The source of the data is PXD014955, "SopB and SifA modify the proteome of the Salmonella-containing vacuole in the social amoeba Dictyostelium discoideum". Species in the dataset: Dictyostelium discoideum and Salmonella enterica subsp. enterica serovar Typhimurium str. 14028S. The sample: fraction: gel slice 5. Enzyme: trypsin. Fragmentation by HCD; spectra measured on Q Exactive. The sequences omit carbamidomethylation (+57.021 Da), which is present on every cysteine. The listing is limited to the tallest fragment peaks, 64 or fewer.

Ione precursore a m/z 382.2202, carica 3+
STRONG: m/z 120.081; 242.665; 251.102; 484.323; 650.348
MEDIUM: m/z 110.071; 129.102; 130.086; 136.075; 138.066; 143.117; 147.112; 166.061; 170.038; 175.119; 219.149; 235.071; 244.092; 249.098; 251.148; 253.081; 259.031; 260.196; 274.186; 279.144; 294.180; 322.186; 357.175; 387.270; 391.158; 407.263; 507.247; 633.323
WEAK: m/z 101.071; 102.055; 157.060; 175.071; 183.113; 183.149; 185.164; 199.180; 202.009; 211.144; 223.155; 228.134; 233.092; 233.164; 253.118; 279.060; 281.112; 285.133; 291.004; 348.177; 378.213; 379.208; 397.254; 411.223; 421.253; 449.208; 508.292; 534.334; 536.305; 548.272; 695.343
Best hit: [Formyl]-HIVEIQHIK - 0.85; or another sequence or form - 0.15
Molecular formula: C52H85N15O14; Precursor error: -1.1 ppm; Intensity explained: 22%; Source protein: Major vault protein beta (mvpB, P54659); Position in protein: 752-760; Species: Dictyostelium discoideum; Order not fixed by the main ion series: E4-Q6
Explained peaks: {"y1-H2O": 129.102, "imm H": 110.071, "y1": 147.112, "b1": 166.061, "y1-NH3": 130.086, "b2": 279.144, "y2": 260.196, "a1": 138.066, "a2": 251.148, "y4-NH3": 508.292, "b3": 378.213, "imm E": 102.055, "y3": 397.254, "imm Q": 101.071}